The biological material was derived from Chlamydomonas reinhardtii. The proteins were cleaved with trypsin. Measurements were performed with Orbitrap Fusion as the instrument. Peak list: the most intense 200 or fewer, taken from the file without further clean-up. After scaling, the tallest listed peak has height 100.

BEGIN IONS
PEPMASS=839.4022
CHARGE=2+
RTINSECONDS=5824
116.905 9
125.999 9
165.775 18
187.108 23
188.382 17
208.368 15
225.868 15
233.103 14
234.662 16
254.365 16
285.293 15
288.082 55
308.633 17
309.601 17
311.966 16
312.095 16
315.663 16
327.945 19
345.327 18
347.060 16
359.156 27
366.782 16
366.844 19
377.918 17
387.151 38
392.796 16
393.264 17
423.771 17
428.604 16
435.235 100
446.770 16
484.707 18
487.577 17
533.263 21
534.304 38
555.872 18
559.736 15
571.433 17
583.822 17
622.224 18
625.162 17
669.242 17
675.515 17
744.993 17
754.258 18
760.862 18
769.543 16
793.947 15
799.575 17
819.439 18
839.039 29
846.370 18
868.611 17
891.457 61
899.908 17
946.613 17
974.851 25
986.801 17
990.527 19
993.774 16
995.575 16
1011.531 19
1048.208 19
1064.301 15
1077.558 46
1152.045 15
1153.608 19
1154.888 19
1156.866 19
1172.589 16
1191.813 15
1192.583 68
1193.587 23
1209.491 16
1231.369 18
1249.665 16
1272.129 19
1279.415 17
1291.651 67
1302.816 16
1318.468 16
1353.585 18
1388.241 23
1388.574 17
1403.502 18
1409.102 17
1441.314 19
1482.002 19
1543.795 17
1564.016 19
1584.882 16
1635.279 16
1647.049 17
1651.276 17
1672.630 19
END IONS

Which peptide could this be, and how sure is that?
GDDVVDSVEEVVPYR
Chance of being right: 0.99
Alternative assignments: none

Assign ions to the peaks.
435.24 -> y3; 534.30 -> y4; 891.46 -> y7; 990.53 -> y8; 1077.56 -> y9; 1192.58 -> y10; 1291.65 -> y11; 288.08 -> b3; 387.15 -> b4; 359.16 -> a4; 1193.59 -> y10 isotope